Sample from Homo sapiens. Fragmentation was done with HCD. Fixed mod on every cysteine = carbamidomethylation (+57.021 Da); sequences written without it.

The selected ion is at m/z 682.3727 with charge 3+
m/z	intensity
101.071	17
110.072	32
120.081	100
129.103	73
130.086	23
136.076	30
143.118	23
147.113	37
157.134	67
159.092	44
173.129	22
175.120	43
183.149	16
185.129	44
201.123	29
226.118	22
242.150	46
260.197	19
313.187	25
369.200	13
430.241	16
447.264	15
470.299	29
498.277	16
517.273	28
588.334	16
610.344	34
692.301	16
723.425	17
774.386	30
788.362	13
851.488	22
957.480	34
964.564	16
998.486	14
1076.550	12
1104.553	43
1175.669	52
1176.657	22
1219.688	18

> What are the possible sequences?
  ALAGLVACNPNLQLLQGHR - 99%

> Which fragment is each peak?
175.120 y1; 369.200 y3; 610.344 y5; 723.425 y6; 851.488 y7; 964.564 y8; 1175.669 y10; 588.334 y10^2+; 185.129 b2; 313.187 b4; 157.134 a2; 242.150 LAG internal; 101.071 immonium Q; 110.072 immonium H